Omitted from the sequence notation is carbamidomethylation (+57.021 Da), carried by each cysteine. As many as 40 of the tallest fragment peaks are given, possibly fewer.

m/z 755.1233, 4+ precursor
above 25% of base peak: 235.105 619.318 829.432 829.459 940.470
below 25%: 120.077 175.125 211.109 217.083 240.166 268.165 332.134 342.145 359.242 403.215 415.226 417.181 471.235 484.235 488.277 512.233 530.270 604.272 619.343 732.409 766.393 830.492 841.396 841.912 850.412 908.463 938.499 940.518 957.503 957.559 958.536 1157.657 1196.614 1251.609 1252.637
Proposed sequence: DFPGIYTTINAHQWSETVQPIMEALR (0.90)
Precursor mass error: -3.7 ppm
Backbone bonds with an ion: 9 of 25
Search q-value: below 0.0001
Residues the ladder does not order: D1-G4, Y6-E16, T17-V18, A24-R26
Interpreted peaks:
  359.24 y3
  488.28 y4
  619.32 y5
  732.41 y6
  829.46 y7
  415.23 y7^2
  957.50 y8
  1157.66 y10
  417.18 b4
  530.27 b5
  342.15 b3-H2O
  235.11 a2
  217.08 int SE
  268.17 int PGI

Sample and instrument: The sample was sourced from Homo sapiens. Cleaved with trypsin. Measured on TripleTOF 5600.